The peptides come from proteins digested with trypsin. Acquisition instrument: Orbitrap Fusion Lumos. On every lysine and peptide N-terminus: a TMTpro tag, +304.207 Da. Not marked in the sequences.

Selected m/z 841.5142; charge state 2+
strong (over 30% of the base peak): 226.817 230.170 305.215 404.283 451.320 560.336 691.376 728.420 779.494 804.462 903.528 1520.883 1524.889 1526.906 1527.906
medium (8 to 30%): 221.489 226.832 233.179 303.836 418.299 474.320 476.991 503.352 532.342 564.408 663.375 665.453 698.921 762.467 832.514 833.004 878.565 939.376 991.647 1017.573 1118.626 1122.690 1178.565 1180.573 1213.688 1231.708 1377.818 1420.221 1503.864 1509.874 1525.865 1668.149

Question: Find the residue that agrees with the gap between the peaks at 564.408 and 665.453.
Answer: That is a gap of 101.045, so it matches threonine (T) (residue mass 101.048).

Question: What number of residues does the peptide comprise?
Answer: 10 residues.

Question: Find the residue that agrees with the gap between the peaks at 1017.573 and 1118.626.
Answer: Gap 101.053: threonine (T), residue mass 101.048.

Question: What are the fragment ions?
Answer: y(1) +K (451.320), y(2) +I (564.408), y(3) +T (665.453), y(4) +N (779.494), y(5) +V (878.565), y(6) +L (991.647), y(7) +M (1122.690), b(3) +PGT (560.336), b(4) +M (691.376), b(5) +L (804.462), b(6) +V (903.528), b(7) +N (1017.573), b(8) +T (1118.626), b(9) +I (1231.708), y(4)-NH3 (762.467), b(9)-H2O (1213.688), a(3) (532.342), parent-H2O++ (832.514), parent-NH3++ (833.004), cleaved tag (305.215)

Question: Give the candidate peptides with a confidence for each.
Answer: PGTMLVNTIK
Match probability: 99%
Other possibilities: none in contention

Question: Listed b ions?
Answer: b3, b4, b5, b6, b7, b8 and b9.